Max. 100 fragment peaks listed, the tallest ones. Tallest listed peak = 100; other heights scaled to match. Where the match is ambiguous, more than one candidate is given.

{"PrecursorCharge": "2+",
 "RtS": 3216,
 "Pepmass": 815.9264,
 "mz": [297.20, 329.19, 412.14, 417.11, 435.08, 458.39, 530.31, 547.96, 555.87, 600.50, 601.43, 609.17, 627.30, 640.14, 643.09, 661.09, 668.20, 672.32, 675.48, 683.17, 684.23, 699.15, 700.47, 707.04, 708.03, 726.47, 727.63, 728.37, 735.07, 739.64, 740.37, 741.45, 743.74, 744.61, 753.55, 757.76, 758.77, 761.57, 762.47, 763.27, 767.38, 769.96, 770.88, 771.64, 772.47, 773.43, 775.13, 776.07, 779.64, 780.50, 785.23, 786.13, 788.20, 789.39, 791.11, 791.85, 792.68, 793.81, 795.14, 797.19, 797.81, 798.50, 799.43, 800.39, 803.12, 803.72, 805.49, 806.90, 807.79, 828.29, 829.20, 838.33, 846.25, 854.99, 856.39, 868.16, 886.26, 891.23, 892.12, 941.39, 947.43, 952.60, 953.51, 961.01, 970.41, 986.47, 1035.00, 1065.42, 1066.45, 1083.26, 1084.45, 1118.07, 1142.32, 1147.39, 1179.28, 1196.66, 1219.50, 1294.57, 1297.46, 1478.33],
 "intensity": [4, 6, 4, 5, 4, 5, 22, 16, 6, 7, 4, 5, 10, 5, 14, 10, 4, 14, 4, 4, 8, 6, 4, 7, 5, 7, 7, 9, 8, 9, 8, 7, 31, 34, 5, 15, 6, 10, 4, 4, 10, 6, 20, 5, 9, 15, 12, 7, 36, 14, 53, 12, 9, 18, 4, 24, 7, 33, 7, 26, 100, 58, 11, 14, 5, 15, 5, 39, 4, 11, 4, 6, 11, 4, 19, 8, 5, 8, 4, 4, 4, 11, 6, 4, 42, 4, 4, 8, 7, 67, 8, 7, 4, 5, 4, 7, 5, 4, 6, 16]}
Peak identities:
297.20,y3
412.14,y4
627.30,y6
728.37,y7
785.23,y8
856.39,y9
970.41,y10
1083.26,y11
1297.46,y13
435.08,b4
547.96,b5
661.09,b6
775.13,b7
846.25,b8
1219.50,b12
1478.33,b15
609.17,y6-H2O
838.33,y9-H2O
1065.42,y11-H2O
417.11,b4-H2O
530.31,b5-H2O
643.09,b6-H2O
828.29,b8-H2O
886.26,b9-NH3
986.47,b10-H2O
806.90,precursor-H2O(2+)
776.07,b7 iso1
786.13,y8 iso1
1084.45,y11 iso1
Candidate peptides:
1. VYATILNAGTNTDGSK[+6.0201] [99%]
Modifications: a heavy SILAC label on K16
Formula: C63[13C]6H113N19O26
Mass error: +4.7 ppm
Share of listed intensity explained: 35%
Cleavages seen: 11 of 15
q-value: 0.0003
Organism: Mus musculus
Neutral mass: 1629.838 Da

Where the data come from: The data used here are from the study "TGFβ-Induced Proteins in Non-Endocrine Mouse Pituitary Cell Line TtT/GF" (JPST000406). The sample comes from Mus musculus. Sample conditions: strain: TtT/GF; material: cultured cells; silac mix: vehicle (light) and SB431542 TGFβ receptor I inhibitor (heavy); fraction: fraction 11. Protein digestion was performed with trypsin. MS/MS acquired on LTQ Orbitrap. MS2 resolution: low (0.5 m/z tolerance).